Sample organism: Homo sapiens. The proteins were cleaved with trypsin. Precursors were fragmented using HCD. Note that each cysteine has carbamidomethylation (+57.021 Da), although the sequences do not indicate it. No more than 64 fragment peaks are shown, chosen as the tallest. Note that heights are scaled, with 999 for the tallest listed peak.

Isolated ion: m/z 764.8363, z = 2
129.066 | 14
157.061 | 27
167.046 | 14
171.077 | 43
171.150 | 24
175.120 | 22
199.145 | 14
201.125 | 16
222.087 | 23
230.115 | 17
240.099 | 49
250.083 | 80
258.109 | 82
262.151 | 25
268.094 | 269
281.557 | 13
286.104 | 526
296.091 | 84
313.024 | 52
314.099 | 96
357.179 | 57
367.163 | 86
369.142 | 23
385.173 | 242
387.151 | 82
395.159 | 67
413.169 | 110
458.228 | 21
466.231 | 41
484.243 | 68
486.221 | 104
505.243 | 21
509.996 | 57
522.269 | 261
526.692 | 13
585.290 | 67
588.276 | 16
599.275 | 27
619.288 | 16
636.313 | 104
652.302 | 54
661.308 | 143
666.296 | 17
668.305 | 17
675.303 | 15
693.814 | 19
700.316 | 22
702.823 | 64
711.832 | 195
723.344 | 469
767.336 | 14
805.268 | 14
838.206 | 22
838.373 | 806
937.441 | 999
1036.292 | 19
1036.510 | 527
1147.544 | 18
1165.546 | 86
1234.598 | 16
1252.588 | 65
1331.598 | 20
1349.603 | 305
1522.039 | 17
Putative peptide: (+42.01)-M(+15.99)SSEVVDSNPYSR
Probability: 0.99
Modifications: acetylation on the N-terminus and oxidation on M1
Error: +4.5 ppm
Cleavages seen: 10 of 12
Protein: Ubiquitin-like modifier-activating enzyme 5 (UBA5, Q9GZZ9)
Neutral mass: 1527.658 Da
Order not shown by the fragments: M1-S2, P10-Y11
Assigned peaks:
175.120: y1
262.151: y2
522.269: y4
636.313: y5
723.344: y6
838.373: y7
937.441: y8
1036.510: y9
1165.546: y10
1252.588: y11
505.243: y4-NH3
619.288: y5-NH3
1147.544: y10-H2O
661.308: y12-H2O^2
171.150: int. VV-CO
199.145: int. VV